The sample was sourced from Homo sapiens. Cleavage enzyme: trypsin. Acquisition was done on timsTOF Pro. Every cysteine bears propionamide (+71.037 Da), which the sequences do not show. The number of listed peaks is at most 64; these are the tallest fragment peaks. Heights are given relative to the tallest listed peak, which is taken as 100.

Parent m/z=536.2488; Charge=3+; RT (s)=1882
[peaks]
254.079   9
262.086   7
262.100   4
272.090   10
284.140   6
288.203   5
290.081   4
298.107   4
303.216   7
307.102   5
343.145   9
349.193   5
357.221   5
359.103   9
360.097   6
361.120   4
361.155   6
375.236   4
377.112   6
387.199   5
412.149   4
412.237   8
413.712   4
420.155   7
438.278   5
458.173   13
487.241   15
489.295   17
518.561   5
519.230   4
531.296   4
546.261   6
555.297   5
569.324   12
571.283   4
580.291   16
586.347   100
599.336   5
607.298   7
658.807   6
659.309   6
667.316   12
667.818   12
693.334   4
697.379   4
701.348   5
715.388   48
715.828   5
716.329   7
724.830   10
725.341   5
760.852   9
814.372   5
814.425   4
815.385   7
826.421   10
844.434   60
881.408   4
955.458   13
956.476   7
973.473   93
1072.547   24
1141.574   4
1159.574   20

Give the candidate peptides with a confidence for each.
SADCSVEEEPWKR, firm, 99%

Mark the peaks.
303.216 y2, 489.295 y3, 586.347 y4, 715.388 y5, 844.434 y6, 973.473 y7, 487.241 y7²⁺, 1072.547 y8, 1159.574 y9, 580.291 y9²⁺, 667.316 y10²⁺, 724.830 y11²⁺, 569.324 y4-NH3, 697.379 y5-H2O, 349.193 y5-H2O²⁺, 826.421 y6-H2O, 413.712 y6-H2O²⁺, 955.458 y7-H2O, 1141.574 y9-H2O, 571.283 y9-H2O²⁺, 658.807 y10-NH3²⁺, 715.828 y11-H2O²⁺, 262.086 int. CS, 284.140 int. PW, 290.081 int. DC, 343.145 int. CSV-H2O, 359.103 int. DCS-H2O, 361.120 int. ADC, 361.155 int. CSV, 377.112 int. DCS, 412.237 int. PWK, 659.309 y10-NH3²⁺+i, 667.818 y10²⁺+i, 716.329 y11-H2O²⁺+i

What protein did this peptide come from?
Excitatory amino acid transporter 2 (SLC1A2, P43004), residues 560 to 572.

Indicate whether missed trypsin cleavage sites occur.
The peptide has 1, after K12.

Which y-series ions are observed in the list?
y2, y3, y4, y5, y6, y7, y8, y9, y10 and y11.

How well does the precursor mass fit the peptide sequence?
The deviation from the calculated m/z of 536.2437 is +9.5 ppm.